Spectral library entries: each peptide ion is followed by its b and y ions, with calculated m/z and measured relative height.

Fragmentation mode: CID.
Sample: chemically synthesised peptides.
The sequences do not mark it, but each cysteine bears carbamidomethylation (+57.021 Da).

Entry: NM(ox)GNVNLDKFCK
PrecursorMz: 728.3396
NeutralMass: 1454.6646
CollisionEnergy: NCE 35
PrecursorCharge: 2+
ions:
  262.09: 133  # b_2
  307.14: 200  # y_2
  433.15: 133  # b_4
  454.21: 400  # y_3
  532.22: 266  # b_5
  569.29: 67  # y_9++
  582.31: 799  # y_4
  597.80: 466  # y_10++
  646.26: 200  # b_6
  655.29: 133  # b_11++
  671.32: 999  # y_11++
  697.33: 799  # y_5
  759.35: 67  # b_7
  810.42: 266  # y_6
  874.37: 400  # b_8
  924.46: 733  # y_7
  1002.47: 133  # b_9
  1023.53: 266  # y_8
  1137.57: 133  # y_9
  1149.54: 133  # b_10
  1194.59: 599  # y_10
  1309.57: 133  # b_11

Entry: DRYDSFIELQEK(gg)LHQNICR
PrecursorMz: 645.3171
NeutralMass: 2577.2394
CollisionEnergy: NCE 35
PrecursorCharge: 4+
ions:
  224.62: 20  # y_3++
  272.14: 20  # b_2
  314.16: 10  # y_7+++
  335.15: 40  # y_2
  345.67: 20  # y_5++
  392.67: 50  # b_6++
  414.20: 110  # y_6++
  435.20: 50  # b_3
  437.89: 10  # y_9+++
  448.23: 40  # y_3
  449.21: 90  # b_7++
  470.74: 150  # y_7++
  480.58: 70  # y_10+++
  513.73: 240  # b_8++
  518.27: 420  # y_11+++
  550.23: 120  # b_4
  561.29: 180  # y_12+++
  562.28: 90  # y_4
  570.27: 200  # b_9++
  584.62: 20  # b_13+++
  591.81: 440  # y_8++
  598.98: 220  # y_13+++
  634.30: 30  # b_10++
  637.26: 130  # b_5
  648.00: 10  # y_14+++
  656.33: 270  # y_9++
  673.00: 60  # b_15+++
  677.01: 30  # y_15+++
  690.34: 170  # y_5
  698.82: 60  # b_11++
  720.36: 629  # y_10++
  748.71: 20  # b_17+++
  769.71: 30  # y_17+++
  776.90: 999  # y_11++
  784.33: 709  # b_6
  802.05: 30  # b_18+++
  819.89: 20  # b_12++
  827.39: 90  # y_6
  841.43: 589  # y_12++
  876.43: 50  # b_13++
  897.41: 390  # b_7
  940.48: 40  # y_7
  944.96: 40  # b_14++
  1026.45: 410  # b_8
  1139.54: 60  # b_9
  1267.60: 10  # b_10

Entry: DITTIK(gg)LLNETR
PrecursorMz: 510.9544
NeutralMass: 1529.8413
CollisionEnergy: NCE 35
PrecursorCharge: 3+
ions:
  229.12: 130  # b_2
  260.13: 10  # y_4++
  276.17: 30  # y_2
  316.67: 40  # y_5++
  330.17: 30  # b_3
  373.21: 40  # y_6++
  405.21: 30  # y_3
  431.21: 10  # b_4
  450.26: 30  # b_7++
  494.28: 90  # y_7++
  519.25: 170  # y_4
  544.30: 40  # b_5
  550.82: 60  # y_8++
  563.83: 20  # b_9++
  601.35: 100  # y_9++
  628.35: 10  # b_10++
  632.34: 40  # y_5
  651.87: 999  # y_10++
  708.41: 20  # y_11++
  745.42: 10  # y_6
  786.44: 140  # b_6
  899.52: 20  # b_7

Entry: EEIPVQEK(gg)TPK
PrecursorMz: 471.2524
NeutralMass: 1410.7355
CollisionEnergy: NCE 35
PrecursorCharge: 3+
ions:
  244.17: 10  # y_2
  358.70: 10  # y_5++
  422.73: 50  # y_6++
  520.79: 999  # y_8++
  577.33: 60  # y_9++

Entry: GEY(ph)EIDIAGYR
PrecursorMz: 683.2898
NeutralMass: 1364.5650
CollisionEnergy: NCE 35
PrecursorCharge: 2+
ions:
  338.18: 60  # y_2
  395.20: 490  # y_3
  430.10: 180  # b_3
  466.24: 999  # y_4
  559.14: 250  # b_4
  579.32: 310  # y_5
  590.26: 60  # y_9++
  654.78: 190  # y_10++
  672.23: 250  # b_5
  694.35: 759  # y_6
  787.25: 250  # b_6
  807.44: 260  # y_7
  900.34: 450  # b_7
  936.48: 170  # y_8
  971.38: 270  # b_8
  1028.40: 60  # b_9
  1179.51: 160  # y_9
  1191.46: 80  # b_10